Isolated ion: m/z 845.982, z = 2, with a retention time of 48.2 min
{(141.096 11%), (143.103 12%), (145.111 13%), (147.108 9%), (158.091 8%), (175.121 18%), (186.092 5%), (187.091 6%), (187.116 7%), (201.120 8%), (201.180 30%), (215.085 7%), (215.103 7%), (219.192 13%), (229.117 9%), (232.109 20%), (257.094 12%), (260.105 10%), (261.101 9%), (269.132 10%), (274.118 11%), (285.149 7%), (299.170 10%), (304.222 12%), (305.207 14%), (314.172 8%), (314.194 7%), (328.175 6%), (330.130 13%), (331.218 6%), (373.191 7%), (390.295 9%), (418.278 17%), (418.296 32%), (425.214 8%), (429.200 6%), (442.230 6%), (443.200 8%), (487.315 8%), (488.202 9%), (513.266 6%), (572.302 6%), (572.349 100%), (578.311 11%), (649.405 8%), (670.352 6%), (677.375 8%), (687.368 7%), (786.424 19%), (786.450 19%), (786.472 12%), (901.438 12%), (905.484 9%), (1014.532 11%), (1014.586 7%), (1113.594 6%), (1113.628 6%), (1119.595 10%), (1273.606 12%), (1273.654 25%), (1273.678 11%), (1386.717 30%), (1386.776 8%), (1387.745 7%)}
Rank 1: [+304.2054]-IC[+57.0215]VLDVDLQGVR
Reliability: secure, 99%
PTMs: an iTRAQ 8-plex tag on the N-terminus and carbamidomethylation on C2
Elemental formula: C66[13C]7H127N20[15N]O22S
Calculated mass: 1689.9390 Da
Cleavages seen: 6 of 11
Protein match: Guanylate kinase (Guk1, A6HEY0)
Precursor neutral mass: 1689.949 Da
Order taken from the database: V3-D5, L8-V11
Ion assignments:
* 572.349 = y5
* 418.296 = b1
* 1273.654 = y11
* 786.450 = y7
* 175.121 = y1
* 330.130 = int DVD
* 299.170 = int LQG
* 1119.595 = b7
* 390.295 = a1
* 158.091 = y1-NH3
* 649.405 = a3
* 373.191 = int C[+57.0215]VL
* 687.368 = y6
* 442.230 = y8-H2O 2+
* 1113.628 = y10
* 670.352 = y6-NH3

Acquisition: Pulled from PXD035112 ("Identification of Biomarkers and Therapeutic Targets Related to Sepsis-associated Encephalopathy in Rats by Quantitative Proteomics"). Material from Rattus norvegicus was analysed. Sample conditions: strain: Sprague-Dawley; material: whole brain tissue; time: 24 h after surgery; mixed groups: cecal ligation and puncture sepsis and sham surgery. Enzyme used for proteolysis: trypsin. The instrument was TripleTOF 5600.